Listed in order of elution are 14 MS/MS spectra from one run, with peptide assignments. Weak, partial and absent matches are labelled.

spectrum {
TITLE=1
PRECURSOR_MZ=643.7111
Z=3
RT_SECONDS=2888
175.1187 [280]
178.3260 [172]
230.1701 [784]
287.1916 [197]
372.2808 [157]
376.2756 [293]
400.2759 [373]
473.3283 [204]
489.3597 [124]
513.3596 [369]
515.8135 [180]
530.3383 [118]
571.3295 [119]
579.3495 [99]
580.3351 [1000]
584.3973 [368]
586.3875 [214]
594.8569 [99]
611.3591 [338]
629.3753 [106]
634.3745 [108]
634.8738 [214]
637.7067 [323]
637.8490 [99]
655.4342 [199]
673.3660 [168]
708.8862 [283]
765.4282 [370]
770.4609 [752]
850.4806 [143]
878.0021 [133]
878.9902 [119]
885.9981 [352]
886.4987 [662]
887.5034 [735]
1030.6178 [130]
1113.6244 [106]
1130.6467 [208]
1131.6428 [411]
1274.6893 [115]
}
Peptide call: [TMT6plex]-GILAADES[Dehydrated]TGSIAK[TMT6plex]R
Reliability: very low
Other possibilities: [TMT6plex]-GILAADESTGS[Dehydrated]IAK[TMT6plex]R [very low]; [TMT6plex]-GILAADEST[Dehydrated]GSIAK[TMT6plex]R [very low]
Same sequence; the site is what is uncertain.
Fragment assignments for the leading candidate:
y1 175.1187
y8 1030.6178
y8++ 515.8135
y9++ 580.3351
y10 1274.6893
y10++ 637.8490
y11++ 673.3660
y12++ 708.8862
y13++ 765.4282
b1 287.1916
b2 400.2759
b3 513.3596
b4 584.3973
b5 655.4342
b6 770.4609
b14++ 878.0021
y3-NH3 586.3875
y9-H2O++ 571.3295
a2 372.2808
precursor-H2O+++ 637.7067
tag ion 230.1701

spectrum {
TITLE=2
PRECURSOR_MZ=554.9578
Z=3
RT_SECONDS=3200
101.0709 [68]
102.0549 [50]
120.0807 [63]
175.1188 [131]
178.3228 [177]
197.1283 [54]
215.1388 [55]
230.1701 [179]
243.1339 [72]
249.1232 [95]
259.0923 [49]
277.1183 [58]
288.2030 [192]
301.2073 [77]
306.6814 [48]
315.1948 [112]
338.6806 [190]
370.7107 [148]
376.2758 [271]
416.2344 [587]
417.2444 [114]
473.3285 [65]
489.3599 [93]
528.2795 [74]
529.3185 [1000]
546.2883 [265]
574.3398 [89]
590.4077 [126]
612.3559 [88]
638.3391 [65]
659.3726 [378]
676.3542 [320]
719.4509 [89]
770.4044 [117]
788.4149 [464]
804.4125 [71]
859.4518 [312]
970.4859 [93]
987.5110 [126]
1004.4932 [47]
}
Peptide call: [TMT6plex]-AN[Deamidated]LM[Oxidation]QAEIEELR
Reliability: high
Fragment assignments:
y1 175.1188
y2 288.2030
y3 417.2444
y4 546.2883
y5 659.3726
y6 788.4149
y7 859.4518
y8 987.5110
b1 301.2073
b2 416.2344
b3 529.3185
b4 676.3542
b5 804.4125
b7 1004.4932
y4-H2O 528.2795
y6-H2O 770.4044
y8-NH3 970.4859
b4-CH4SO 612.3559
internal-EI-CO 215.1388
internal-EI 243.1339
internal-EE 259.0923
immonium Q 101.0709
immonium E 102.0549
tag ion 230.1701

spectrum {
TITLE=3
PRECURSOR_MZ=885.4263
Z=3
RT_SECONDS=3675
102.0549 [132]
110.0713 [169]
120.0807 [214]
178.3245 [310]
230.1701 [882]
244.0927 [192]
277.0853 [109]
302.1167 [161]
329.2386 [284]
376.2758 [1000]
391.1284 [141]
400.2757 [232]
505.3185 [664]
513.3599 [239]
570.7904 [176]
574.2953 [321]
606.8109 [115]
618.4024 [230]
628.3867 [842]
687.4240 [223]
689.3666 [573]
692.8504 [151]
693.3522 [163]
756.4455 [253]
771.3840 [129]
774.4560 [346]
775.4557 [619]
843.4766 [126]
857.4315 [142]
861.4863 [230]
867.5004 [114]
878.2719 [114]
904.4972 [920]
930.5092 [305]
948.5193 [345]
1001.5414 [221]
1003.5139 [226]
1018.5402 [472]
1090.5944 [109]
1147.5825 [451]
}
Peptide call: [TMT6plex]-VALDFENEM[Oxidation]ATAASSSS[Phospho]LEK[TMT6plex]
Reliability: fairly high
Other possibilities: [TMT6plex]-VALDFENEM[Oxidation]ATAASSS[Phospho]SLEK[TMT6plex] [very low]
Same sequence; the site is what is uncertain.
Fragment assignments for the leading candidate:
y1 376.2758
y2 505.3185
y3 618.4024
b1 329.2386
b2 400.2757
b3 513.3599
b4 628.3867
b5 775.4557
b6 904.4972
b7 1018.5402
b8 1147.5825
y4-H3PO4 687.4240
y5-H3PO4 774.4560
y6-H3PO4 861.4863
y7-H3PO4 948.5193
y9-H3PO4 1090.5944
internal-EN 244.0927
internal-EM[Oxidation] 277.0853
internal-NEM[Oxidation] 391.1284
immonium E 102.0549
immonium F 120.0807
tag ion 230.1701

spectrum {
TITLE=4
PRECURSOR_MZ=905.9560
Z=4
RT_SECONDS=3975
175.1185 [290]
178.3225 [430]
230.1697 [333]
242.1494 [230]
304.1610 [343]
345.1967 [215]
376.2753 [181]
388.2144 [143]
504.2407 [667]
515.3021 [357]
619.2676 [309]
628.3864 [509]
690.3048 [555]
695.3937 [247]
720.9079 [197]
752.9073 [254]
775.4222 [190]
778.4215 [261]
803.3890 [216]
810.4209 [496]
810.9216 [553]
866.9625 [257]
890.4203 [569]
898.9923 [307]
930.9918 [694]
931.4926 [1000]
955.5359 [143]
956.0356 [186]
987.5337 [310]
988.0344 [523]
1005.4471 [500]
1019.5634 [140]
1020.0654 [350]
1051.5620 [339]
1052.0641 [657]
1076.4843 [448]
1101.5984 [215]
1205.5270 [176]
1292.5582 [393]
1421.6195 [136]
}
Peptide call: [TMT6plex]-MVALMQEK[TMT6plex]N[Deamidated]DLQLQVQSEADSLADAEER
Reliability: low
Other possibilities: [TMT6plex]-MVALMQ[Deamidated]EK[TMT6plex]NDLQLQVQSEADSLADAEER [very low]
Same sequence; the site is what is uncertain.
Fragment assignments for the leading candidate:
y1 175.1185
y2 304.1610
y4 504.2407
y5 619.2676
y6 690.3048
y7 803.3890
y8 890.4203
y9 1005.4471
y10 1076.4843
y11 1205.5270
y12 1292.5582
b12++ 930.9918
b13++ 987.5337
b14++ 1051.5620
internal-LQ 242.1494
tag ion 230.1697
b12++ isotope 931.4926
b13++ isotope 988.0344
b14++ isotope 1052.0641

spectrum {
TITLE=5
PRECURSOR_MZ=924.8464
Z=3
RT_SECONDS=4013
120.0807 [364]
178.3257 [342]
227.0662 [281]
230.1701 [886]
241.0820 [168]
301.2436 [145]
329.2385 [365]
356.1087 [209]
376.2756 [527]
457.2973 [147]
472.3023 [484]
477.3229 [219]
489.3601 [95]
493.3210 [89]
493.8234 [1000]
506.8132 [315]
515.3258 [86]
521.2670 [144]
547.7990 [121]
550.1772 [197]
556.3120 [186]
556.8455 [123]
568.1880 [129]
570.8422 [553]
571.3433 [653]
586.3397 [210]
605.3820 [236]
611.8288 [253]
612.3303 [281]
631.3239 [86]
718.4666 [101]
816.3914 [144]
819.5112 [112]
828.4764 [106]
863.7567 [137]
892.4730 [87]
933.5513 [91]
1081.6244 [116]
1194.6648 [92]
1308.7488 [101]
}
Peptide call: [TMT6plex]-VQEK[TMT6plex]C[Methylthio]QLEINFNTLQTK[TMT6plex] at M+3
Reliability: fairly high
Other possibilities: [TMT6plex]-VQEK[TMT6plex]C[Methylthio]QLEIN[Deamidated]FNTLQTK[TMT6plex] at M+2 [very low]; [TMT6plex]-VQEK[TMT6plex]C[Methylthio]Q[Deamidated]LEINFNTLQTK[TMT6plex] at M+2 [very low]
Either deamidation, or the instrument picked a heavier isotope.
Fragment assignments for the leading candidate:
y1 376.2756
y2 477.3229
y3 605.3820
y4 718.4666
y5 819.5112
y6 933.5513
y8 1194.6648
b1 329.2385
b2 457.2973
b3 586.3397
b4++ 472.3023
a1 301.2436
immonium F 120.0807
tag ion 230.1701

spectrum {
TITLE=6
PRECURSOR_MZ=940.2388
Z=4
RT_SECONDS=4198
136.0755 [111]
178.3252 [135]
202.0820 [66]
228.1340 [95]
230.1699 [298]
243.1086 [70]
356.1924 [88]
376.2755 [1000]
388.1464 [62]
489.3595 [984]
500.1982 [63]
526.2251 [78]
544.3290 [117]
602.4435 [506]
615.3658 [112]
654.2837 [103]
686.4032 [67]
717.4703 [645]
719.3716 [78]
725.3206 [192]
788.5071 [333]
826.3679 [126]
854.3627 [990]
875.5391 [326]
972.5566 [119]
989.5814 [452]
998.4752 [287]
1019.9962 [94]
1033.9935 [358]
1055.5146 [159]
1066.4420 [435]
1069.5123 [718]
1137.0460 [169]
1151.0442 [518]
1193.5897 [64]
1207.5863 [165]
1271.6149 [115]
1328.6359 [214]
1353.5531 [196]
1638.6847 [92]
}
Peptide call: [TMT6plex]-EEQAEPDGTEVADK[TMT6plex]AAYLQNLNSADLLK[TMT6plex] with a potassium ion in place of a proton (+37.956 Da); the site is not settled
Reliability: fairly high
Fragment assignments:
y1 376.2755
y2 489.3595
y3 602.4435
y4 717.4703
y5 788.5071
y6 875.5391
y7 989.5814
b3 654.2837
b4 725.3206
b5 854.3627
b7 1066.4420
b10 1353.5531
b13 1638.6847
b14++ 998.4752
b15++ 1033.9935
b16++ 1069.5123
b17++ 1151.0442
b18++ 1207.5863
b19++ 1271.6149
b20++ 1328.6359
y7-NH3 972.5566
internal-NS 202.0820
internal-NL 228.1340
internal-QN 243.1086
internal-LQN 356.1924
internal-NSAD 388.1464
internal-PDGTE 500.1982
internal-ADK[TMT6plex] 544.3290
internal-ADK[TMT6plex]A 615.3658
immonium Y 136.0755
tag ion 230.1699

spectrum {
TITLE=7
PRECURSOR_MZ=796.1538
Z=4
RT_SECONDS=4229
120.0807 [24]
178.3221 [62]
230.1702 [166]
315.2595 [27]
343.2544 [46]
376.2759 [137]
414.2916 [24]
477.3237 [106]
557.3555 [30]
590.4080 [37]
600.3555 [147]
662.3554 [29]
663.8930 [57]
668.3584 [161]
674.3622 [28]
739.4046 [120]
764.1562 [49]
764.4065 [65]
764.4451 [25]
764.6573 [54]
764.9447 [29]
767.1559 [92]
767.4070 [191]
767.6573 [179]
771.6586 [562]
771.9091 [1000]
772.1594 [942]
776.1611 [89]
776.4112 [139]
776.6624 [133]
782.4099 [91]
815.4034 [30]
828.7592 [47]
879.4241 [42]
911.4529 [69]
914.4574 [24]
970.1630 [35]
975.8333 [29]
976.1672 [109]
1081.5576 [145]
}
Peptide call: [TMT6plex]-LAADVGK[TMT6plex]GSS[Phospho]QREFN[Deamidated]GLGDC[Methylthio]LTK[TMT6plex] at M+1
Reliability: medium
Fragment assignments:
y1 376.2759
y2 477.3237
y3 590.4080
y4 739.4046
y6 911.4529
y8 1081.5576
b1 343.2544
b2 414.2916
b4 600.3555
b7++ 557.3555
b10-H3PO4++ 663.8930
a1 315.2595
immonium F 120.0807
tag ion 230.1702

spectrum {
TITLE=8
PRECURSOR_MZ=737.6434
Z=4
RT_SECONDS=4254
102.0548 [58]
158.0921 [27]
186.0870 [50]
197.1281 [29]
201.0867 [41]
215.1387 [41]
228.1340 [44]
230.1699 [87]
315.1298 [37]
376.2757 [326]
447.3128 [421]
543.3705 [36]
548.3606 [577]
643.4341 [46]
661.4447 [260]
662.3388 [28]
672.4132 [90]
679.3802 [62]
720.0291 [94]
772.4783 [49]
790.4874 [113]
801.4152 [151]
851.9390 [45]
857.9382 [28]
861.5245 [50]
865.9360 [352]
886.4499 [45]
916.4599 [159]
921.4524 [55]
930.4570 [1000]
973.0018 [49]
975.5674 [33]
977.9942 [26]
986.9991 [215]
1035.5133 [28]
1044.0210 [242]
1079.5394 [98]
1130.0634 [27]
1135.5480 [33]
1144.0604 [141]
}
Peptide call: [TMT6plex]-IK[Lactyl]EVTERAEDEEEINAELTAK[TMT6plex]
Reliability: medium
Fragment assignments:
y1 376.2757
y2 447.3128
y3 548.3606
y4 661.4447
y5 790.4874
y6 861.5245
y7 975.5674
b2 543.3705
b3 672.4132
b9++ 679.3802
b11++ 801.4152
b12++ 865.9360
b13++ 930.4570
b14++ 986.9991
b15++ 1044.0210
b16++ 1079.5394
b16+++ 720.0291
b17++ 1144.0604
y4-H2O 643.4341
y5-H2O 772.4783
y18-NH3++ 1130.0634
b13-H2O++ 921.4524
b14-H2O++ 977.9942
b15-NH3++ 1035.5133
b17-NH3++ 1135.5480
internal-NA-CO 158.0921
internal-NA 186.0870
internal-LT-H2O 197.1281
internal-AE 201.0867
internal-LT 215.1387
internal-IN 228.1340
internal-NAE 315.1298
immonium E 102.0548
tag ion 230.1699

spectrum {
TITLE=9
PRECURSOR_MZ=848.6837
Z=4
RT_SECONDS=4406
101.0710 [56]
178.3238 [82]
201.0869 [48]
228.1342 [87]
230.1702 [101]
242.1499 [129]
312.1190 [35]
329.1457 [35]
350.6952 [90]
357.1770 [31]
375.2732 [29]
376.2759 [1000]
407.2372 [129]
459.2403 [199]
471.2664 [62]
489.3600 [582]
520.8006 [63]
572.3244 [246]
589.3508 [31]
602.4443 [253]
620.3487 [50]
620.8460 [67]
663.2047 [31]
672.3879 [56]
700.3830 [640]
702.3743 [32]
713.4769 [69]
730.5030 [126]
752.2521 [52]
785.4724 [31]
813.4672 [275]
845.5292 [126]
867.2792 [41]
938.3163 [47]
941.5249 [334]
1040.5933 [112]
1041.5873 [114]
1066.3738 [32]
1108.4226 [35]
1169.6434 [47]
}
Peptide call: [TMT6plex]-NDLQLQVQAEADGLADAEERC[Trioxidation]DQLIK[TMT6plex]
Reliability: very low
Fragment assignments:
y1 376.2759
y2 489.3600
y3 602.4443
y4 730.5030
y5 845.5292
b2 459.2403
b3 572.3244
b4 700.3830
b5 813.4672
b6 941.5249
b7 1040.5933
y4-NH3 713.4769
a4 672.3879
a5 785.4724
internal-AE 201.0869
internal-QV 228.1342
internal-LQ 242.1499
internal-QAE 329.1457
internal-DLQ 357.1770
immonium Q 101.0710
tag ion 230.1702

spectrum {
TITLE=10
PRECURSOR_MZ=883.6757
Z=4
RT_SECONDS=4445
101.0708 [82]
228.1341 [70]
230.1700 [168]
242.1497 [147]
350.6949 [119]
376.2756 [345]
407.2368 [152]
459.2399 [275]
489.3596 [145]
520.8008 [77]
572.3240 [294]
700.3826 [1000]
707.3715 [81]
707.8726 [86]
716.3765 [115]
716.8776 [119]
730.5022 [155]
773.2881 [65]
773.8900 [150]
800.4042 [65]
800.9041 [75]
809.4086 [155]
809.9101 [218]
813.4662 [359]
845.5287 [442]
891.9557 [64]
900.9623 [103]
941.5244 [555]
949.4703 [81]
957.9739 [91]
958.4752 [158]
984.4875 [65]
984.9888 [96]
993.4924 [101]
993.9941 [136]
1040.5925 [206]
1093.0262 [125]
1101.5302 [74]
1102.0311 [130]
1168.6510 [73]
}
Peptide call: [TMT6plex]-NDLQLQVQSEADS[Phospho]LADAEERC[Methylthio]EQLIK[TMT6plex] at M+2
Reliability: low
Other possibilities: [TMT6plex]-NDLQLQVQS[Phospho]EADSLADAEERC[Methylthio]EQLIK[TMT6plex] at M+2 [very low]
Same sequence; the site is what is uncertain.
Fragment assignments for the leading candidate:
y1 376.2756
y2 489.3596
y4 730.5022
b2 459.2399
b3 572.3240
b4 700.3826
b5 813.4662
b6 941.5244
b7 1040.5925
b8 1168.6510
internal-QV 228.1341
internal-LQ 242.1497
immonium Q 101.0708
tag ion 230.1700

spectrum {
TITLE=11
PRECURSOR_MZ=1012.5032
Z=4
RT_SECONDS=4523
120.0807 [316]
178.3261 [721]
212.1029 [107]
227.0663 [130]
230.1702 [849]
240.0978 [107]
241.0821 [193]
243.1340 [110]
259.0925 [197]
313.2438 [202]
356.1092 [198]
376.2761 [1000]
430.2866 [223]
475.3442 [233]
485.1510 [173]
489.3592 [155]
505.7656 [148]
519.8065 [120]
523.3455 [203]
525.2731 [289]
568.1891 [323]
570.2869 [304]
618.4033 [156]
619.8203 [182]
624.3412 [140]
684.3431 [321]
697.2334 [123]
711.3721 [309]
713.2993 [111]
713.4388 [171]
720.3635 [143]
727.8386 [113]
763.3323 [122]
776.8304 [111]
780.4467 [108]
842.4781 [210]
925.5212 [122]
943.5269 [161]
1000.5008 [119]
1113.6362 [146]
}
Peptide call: [TMT6plex]-SLPSVETLGC[Methylthio]TSVIC[Methylthio]SDK[TMT6plex]TGTLTTNQM[Oxidation]SVC[Methylthio]K[TMT6plex] at M+2
Reliability: medium
Other possibilities: [TMT6plex]-SLPSVETLGC[Methylthio]TSVIC[Methylthio]SDK[TMT6plex]TGTLTTN[Deamidated]QM[Oxidation]SVC[Methylthio]K[TMT6plex] at M+1 [very low]
Either deamidation, or the instrument picked a heavier isotope.
Fragment assignments for the leading candidate:
y1 376.2761
y2 525.2731
y3 624.3412
y4 711.3721
b2 430.2866
b5 713.4388
b6 842.4781
b7 943.5269
b9 1113.6362
b7-H2O 925.5212
tag ion 230.1702

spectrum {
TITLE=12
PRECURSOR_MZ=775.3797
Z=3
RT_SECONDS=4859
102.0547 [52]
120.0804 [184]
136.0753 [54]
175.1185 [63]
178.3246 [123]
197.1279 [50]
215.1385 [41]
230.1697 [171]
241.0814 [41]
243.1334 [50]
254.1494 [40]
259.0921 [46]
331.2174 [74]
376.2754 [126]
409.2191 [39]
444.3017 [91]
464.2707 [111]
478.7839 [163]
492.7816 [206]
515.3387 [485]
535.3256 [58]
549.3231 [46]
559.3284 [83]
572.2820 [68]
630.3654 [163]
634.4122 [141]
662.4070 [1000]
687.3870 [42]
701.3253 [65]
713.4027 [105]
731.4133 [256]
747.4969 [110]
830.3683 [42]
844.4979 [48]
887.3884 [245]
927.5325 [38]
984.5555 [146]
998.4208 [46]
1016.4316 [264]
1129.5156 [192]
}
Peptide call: [TMT6plex]-VTEATIT[Phospho]GLIQ[Deamidated]GEEYSFR
Reliability: fairly high
Fragment assignments:
y1 175.1185
y3 409.2191
y4 572.2820
y5 701.3253
y6 830.3683
y7 887.3884
y8 1016.4316
y9 1129.5156
b3 559.3284
b4 630.3654
b5 731.4133
b6 844.4979
y8-H2O 998.4208
b5-H2O 713.4027
b7-H3PO4 927.5325
b8-H3PO4 984.5555
immonium E 102.0547
immonium F 120.0804
immonium Y 136.0753
tag ion 230.1697

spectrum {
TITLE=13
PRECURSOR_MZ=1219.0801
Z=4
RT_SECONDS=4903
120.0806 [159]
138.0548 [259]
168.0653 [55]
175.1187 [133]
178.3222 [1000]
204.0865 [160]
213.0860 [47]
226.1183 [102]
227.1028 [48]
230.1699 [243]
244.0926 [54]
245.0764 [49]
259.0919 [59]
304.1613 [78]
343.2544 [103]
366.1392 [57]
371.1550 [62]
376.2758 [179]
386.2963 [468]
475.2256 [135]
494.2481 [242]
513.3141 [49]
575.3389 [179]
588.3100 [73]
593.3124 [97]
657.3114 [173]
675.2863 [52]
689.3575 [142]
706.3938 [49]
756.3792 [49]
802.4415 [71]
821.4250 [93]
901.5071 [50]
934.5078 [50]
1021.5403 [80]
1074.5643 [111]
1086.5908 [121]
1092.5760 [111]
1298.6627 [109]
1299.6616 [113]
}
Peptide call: [TMT6plex]-LC[Methylthio]Y[Phospho]VALGFEQEMATAAS[Phospho]SSSLEK[TMT6plex]SYELPDGQVITIGNER at M+2
Reliability: very low
Other possibilities: [TMT6plex]-LC[Methylthio]Y[Phospho]VALGFEQEMATAASS[Phospho]SSLEK[TMT6plex]SYELPDGQVITIGNER at M+2 [very low]; [TMT6plex]-LC[Methylthio]Y[Phospho]VALGFEQEMATAASSS[Phospho]SLEK[TMT6plex]SYELPDGQVITIGNER at M+2 [very low]; [TMT6plex]-LC[Methylthio]Y[Phospho]VALGFEQEMATAASSSS[Phospho]LEK[TMT6plex]SYELPDGQVITIGNER at M+2 [very low]
Same sequence; the site is what is uncertain.
Fragment assignments for the leading candidate:
y1 175.1187
y2 304.1613
y4 475.2256
y5 588.3100
y6 689.3575
y7 802.4415
y8 901.5071
y10 1086.5908
y12 1298.6627
b1 343.2544
immonium F 120.0806
tag ion 230.1699
y12 isotope 1299.6616

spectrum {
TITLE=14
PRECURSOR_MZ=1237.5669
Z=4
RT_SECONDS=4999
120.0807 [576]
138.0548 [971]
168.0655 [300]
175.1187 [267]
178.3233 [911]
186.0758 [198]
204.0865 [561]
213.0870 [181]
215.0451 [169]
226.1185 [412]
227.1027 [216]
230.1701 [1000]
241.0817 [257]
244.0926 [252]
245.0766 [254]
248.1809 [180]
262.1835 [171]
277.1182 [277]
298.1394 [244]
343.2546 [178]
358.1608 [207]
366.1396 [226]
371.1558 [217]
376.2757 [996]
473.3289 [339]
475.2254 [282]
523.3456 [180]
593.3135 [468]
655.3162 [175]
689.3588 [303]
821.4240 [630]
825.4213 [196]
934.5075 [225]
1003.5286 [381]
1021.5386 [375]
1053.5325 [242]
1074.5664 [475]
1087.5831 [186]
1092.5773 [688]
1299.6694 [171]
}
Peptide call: [TMT6plex]-LC[Methylthio]YVALDFEQEM[Oxidation]AT[Phospho]AAS[Phospho]SSSLEK[TMT6plex]SYELPDGQ[Deamidated]VITIGNER at M+1
Reliability: very low
Fragment assignments:
y1 175.1187
y4 475.2254
y6 689.3588
y10 1087.5831
b1 343.2546
b3 655.3162
b5 825.4213
b7 1053.5325
immonium F 120.0807
tag ion 230.1701

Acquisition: This one is from Mus musculus. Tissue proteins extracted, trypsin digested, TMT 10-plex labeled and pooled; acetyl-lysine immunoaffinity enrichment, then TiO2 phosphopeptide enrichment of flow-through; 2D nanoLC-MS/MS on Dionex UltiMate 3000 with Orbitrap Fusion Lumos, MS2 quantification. Enzyme used for proteolysis: trypsin. The instrument was Orbitrap Fusion Lumos.